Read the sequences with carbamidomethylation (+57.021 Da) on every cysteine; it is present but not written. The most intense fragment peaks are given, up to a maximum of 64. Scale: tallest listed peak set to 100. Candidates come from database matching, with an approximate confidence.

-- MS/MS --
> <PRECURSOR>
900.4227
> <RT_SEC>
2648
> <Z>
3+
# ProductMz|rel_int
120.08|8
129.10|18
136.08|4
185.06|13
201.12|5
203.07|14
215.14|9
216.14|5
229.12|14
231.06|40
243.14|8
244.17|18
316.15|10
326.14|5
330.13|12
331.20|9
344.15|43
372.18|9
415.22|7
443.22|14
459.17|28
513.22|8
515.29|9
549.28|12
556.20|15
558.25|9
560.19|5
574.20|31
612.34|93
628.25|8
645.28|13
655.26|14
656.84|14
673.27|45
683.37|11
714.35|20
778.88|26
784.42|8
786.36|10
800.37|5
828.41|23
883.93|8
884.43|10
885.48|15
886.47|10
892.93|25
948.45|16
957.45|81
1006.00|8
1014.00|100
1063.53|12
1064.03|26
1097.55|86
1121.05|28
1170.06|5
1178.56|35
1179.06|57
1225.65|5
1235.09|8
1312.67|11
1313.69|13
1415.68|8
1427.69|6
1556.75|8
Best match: DDLDDVIEEVEDSKPDTTAPPSSPK
Reliability: 99%
Chemical formula: C113H179N27O49; Organism: Homo sapiens; Order not fixed by the main ion series: P15-D16, P21-S22, P24-K25
Fragment ions:
ion	m/z
y19²⁺	1014.00
y6	612.34
y11	1097.55
y18²⁺	957.45
y22²⁺ M+1	1179.06
b6	673.27
b3	344.15
b2	231.06
y22²⁺	1178.56
b5	574.20
y21²⁺	1121.05
b4	459.17
y15²⁺	778.88
y20²⁺ M+1	1064.03
y17²⁺	892.93
y16²⁺	828.41
y14²⁺	714.35
y1-H2O	129.10
y2	244.17
y18-H2O²⁺	948.45
b5-H2O	556.20
y9	885.48
int(LDDV)	443.22
int(DL)	229.12
a2	203.07
y13²⁺	656.84
b6-H2O	655.26
a6	645.28
int(DDV)	330.13
y11²⁺	549.28
y20²⁺	1063.53
y13	1312.67
y7	683.37
b7	786.36
y17-NH3²⁺	884.43
a3	316.15
y3	331.20
int(IEE)	372.18
int(IE-CO)	215.14
y5	515.29
y8	784.42
y23²⁺	1235.09
y17-H2O²⁺	883.93
y15	1556.75
int(IE)	243.14
y14	1427.69
b3-H2O	326.14
int(DL-CO)	201.12
int(SK)	216.14
y12	1225.65
y22-NH3²⁺	1170.06

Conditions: Organism of origin: Homo sapiens. Fragmentation was carried out by HCD.